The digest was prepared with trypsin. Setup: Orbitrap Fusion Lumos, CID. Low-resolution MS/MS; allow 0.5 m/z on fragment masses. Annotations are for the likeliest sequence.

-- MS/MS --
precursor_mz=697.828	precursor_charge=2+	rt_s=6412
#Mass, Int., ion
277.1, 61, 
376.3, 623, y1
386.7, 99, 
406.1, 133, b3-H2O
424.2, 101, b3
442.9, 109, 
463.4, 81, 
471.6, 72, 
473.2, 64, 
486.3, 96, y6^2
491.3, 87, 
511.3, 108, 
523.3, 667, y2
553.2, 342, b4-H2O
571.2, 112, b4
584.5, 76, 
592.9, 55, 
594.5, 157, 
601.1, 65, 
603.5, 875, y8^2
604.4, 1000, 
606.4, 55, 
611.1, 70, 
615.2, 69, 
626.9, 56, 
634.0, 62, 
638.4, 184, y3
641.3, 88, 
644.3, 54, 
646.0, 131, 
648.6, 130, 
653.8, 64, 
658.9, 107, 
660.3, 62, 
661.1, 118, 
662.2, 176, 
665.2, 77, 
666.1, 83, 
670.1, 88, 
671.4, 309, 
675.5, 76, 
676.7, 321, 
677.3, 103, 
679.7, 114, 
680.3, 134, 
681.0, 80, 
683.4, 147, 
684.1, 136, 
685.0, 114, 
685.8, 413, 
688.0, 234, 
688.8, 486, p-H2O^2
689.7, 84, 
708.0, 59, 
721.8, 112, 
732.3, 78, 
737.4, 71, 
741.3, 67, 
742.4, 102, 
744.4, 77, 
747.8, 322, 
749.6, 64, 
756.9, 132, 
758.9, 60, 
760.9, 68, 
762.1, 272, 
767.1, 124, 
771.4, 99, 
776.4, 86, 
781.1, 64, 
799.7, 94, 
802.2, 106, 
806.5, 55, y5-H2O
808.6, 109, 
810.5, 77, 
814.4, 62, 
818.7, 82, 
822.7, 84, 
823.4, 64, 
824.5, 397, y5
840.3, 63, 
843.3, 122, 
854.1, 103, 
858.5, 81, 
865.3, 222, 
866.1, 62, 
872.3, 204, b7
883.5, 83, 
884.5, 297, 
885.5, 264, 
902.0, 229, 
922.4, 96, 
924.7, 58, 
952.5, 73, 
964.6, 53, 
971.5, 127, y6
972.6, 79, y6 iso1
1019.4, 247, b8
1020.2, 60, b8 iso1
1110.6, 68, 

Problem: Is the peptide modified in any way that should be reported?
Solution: Yes, this peptide has acetylation on the N-terminus, oxidation on M1 and a TMT 6/10/11-plex tag on K9.

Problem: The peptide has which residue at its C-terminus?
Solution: That is lysine (K).

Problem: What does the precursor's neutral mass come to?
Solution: 1393.641 Da, calculated as (m/z − 1.00728) × 2.

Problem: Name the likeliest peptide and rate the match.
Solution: (ac)-M(ox)FSFEGDFK(tmt)
Confidence in the match: confident
Competing matches: nothing close

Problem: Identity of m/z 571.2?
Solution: mz=571.2; ion=b4; description=the first 4 residues (MFSF), charge 1+

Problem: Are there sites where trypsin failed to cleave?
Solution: No missed cleavages.

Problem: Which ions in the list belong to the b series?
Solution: b3, b4, b7 and b8.